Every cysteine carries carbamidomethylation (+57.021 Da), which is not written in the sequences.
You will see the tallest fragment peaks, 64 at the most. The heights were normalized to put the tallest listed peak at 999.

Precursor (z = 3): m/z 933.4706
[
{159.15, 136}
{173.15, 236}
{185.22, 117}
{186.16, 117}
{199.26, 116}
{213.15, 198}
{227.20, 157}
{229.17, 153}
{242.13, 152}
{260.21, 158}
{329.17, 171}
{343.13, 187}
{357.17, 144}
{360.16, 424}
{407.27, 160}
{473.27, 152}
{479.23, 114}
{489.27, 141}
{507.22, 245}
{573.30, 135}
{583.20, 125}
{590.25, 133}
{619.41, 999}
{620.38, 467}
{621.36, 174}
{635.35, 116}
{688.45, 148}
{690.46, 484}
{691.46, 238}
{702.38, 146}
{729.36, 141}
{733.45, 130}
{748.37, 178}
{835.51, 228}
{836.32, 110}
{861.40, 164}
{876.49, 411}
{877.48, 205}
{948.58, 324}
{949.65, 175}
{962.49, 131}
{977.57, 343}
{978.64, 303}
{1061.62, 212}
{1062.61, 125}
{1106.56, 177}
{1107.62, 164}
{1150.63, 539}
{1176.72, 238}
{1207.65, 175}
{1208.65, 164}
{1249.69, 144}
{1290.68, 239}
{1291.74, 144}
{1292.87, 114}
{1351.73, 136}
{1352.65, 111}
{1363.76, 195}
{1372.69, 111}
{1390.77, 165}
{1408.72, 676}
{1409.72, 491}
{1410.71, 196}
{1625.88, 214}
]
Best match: SLKPFDFILDN(+0.98)VGGSTETWAPDFLK (prob. 70%); else SLKPFDFILDNVGGSTETWAPDFLK via the M+1 peak (prob. 20%)
From protein: NAD(P)H oxidoreductase RTN4IP1, mitochondrial (RTN4IP1, Q8WWV3)
Position in protein: 266-290
Species: Homo sapiens
Measured neutral mass: 2797.390 Da
Labelled peaks (first sequence):
y5	619.41
y13	1408.72
y13 isotope	1409.72
y6	690.46
y5 isotope	620.38
y7	876.49
y8	977.57
b8	948.58
y23-H2O++	1290.68
b10	1176.72
y6 isotope	691.46
a2	173.15
b7	835.51
b9	1061.62
y7 isotope	877.48
y9	1106.56
y10	1207.65
b8 isotope	949.65
b3	329.17
b12	1390.77
y10 isotope	1208.65
y3	407.27
y2	260.21
b6	688.45
y8++	489.27
imm. W	159.15
y12	1351.73
b5	573.30
b9 isotope	1062.61
y12 isotope	1352.65
b7 isotope	836.32

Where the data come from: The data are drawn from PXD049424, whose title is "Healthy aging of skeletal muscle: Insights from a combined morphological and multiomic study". The sample comes from Homo sapiens. Sample conditions: material: skeletal muscle biopsy; clinical group: healthy (no neuromuscular disorder); extract: whole tissue protein lysate, tryptic digest. Digestion: trypsin. MS instrument: Orbitrap Fusion Lumos | fragmentation: HCD. Low-resolution MS/MS; allow 0.5 m/z on fragment masses.